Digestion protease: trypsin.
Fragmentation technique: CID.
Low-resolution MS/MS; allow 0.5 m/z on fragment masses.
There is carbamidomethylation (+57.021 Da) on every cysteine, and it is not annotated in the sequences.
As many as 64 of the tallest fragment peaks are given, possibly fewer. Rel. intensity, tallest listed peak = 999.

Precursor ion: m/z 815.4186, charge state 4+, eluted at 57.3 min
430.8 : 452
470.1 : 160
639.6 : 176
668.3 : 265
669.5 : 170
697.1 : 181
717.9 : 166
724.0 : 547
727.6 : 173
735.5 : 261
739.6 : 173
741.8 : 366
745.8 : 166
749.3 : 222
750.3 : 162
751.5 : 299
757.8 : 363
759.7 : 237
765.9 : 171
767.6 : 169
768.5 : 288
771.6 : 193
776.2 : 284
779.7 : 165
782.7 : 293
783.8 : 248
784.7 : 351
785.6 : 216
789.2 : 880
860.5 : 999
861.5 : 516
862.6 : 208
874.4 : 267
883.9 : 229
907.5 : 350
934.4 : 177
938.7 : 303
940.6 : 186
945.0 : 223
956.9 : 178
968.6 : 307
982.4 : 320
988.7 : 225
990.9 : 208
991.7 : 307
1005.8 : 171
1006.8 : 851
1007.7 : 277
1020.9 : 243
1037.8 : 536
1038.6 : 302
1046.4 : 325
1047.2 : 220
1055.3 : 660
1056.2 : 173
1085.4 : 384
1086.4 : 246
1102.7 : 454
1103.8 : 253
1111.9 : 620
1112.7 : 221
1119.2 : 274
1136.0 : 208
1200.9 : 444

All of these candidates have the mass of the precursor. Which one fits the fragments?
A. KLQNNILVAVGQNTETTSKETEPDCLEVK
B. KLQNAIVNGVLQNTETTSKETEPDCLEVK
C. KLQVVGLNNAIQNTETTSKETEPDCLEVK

Answer B: KLQNAIVNGVLQNTETTSKETEPDCLEVK. The matched b and y ions number 19 for A, 24 for B and 20 for C.

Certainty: 99%
Fragment annotation: y7 = 860.5 | y27^3+ = 1006.8 | y18^2+ = 1055.3 | y19^2+ = 1111.9 | b20^3+ = 724.0 | b10 = 1037.8 | y7 13C = 861.5 | y7^2+ = 430.8 | b20^2+ = 1085.4 | y19^3+ = 741.8 | b21^3+ = 757.8 | b9 = 938.7 | b19^2+ = 1020.9 | b21^2+ = 1136.0 | b13^2+ = 697.1 | b18^2+ = 956.9 | y16^2+ = 934.4 | b7 = 767.6 | b9^2+ = 470.1